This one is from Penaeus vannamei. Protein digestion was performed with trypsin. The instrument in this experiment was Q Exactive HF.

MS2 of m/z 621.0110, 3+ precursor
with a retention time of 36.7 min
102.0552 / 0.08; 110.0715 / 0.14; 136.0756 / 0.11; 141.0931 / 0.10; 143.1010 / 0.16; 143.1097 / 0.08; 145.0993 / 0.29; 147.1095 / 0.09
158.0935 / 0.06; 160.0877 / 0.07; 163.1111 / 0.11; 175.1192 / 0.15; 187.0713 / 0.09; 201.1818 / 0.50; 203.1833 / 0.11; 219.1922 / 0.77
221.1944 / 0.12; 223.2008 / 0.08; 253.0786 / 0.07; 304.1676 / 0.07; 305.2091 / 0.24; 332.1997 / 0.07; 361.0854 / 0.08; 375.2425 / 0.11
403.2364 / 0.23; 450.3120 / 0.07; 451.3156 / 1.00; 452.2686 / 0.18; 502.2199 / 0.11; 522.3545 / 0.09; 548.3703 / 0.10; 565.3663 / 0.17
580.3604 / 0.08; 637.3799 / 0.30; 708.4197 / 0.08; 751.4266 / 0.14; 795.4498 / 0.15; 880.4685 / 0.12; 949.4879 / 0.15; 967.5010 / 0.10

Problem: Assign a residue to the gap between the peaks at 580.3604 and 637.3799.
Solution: Peak-to-peak difference 57.0195; matches glycine (G), residue mass 57.0215.

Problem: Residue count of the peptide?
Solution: Residues: 12.

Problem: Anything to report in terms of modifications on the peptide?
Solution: Yes: an iTRAQ 8-plex tag on the N-terminus and an iTRAQ 8-plex tag on K12.

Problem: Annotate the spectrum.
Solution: 451.32 = y1 +K[+304.2054], 580.36 = y2 +E, 637.38 = y3 +G, 708.42 = y4 +A, 795.45 = y5 +S, 565.37 = b2 +[+304.2054]-FI, 751.43 = b4 +GE, 880.47 = b5 +E, 967.50 = b6 +S, 949.49 = b6-18, 102.06 = immonium E, 305.21 = intact tag

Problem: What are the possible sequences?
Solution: [+304.2054]-FIGEESVSAGEK[+304.2054] (prob. 0.99)

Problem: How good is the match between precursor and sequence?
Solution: m/z calculated: 621.0103. Resulting error: +1.2 ppm.

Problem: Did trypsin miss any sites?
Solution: None were missed.

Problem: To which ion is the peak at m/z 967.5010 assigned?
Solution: The peak at m/z 967.5010 is the ion b6, which here means the first 6 residues (FIGEES), charge 1+.